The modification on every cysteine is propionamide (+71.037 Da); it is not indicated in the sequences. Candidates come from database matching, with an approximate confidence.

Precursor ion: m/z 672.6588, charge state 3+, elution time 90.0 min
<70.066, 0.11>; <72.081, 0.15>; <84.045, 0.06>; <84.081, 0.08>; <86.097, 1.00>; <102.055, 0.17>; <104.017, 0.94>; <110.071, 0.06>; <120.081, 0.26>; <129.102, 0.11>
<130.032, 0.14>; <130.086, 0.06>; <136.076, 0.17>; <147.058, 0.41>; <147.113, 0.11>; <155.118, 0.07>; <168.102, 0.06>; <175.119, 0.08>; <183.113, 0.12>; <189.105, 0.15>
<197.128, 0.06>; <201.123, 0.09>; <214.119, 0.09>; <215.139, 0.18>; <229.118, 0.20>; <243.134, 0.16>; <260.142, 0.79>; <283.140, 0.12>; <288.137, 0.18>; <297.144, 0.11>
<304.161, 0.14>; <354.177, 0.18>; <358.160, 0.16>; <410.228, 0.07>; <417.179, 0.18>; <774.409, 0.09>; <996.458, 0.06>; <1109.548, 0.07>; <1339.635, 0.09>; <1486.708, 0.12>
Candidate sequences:
* CLELFTELAEDKENYK - good
Mods: only the fixed ones
Chemical formula: C89H138N20O31S
Calculated mass: 2014.9558 Da
Backbone bonds with an ion: 7 of 15
Protein: Heat shock protein HSP 90-alpha (HSP90AA1, P07900)
Location: 420-435
Peak labels: 147.11 is y1 +K, 996.46 is y8, 1109.55 is y9 +L, 1339.64 is y11 +TE, 1486.71 is y12 +F, 288.14 is b2 +CL, 417.18 is b3 +E, 129.10 is y1-H2O, 130.09 is y1-NH3, 147.06 is a1, 260.14 is a2, 215.14 is int LE-CO, 243.13 is int LE, 84.05 is imm E-H2O, 84.08 is imm K-NH3, 86.10 is imm L/I, 102.06 is imm E, 120.08 is imm F, 136.08 is imm Y

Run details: Sample origin: Homo sapiens. The protein sample was treated with trypsin for digestion. The measurements were made on Q Exactive.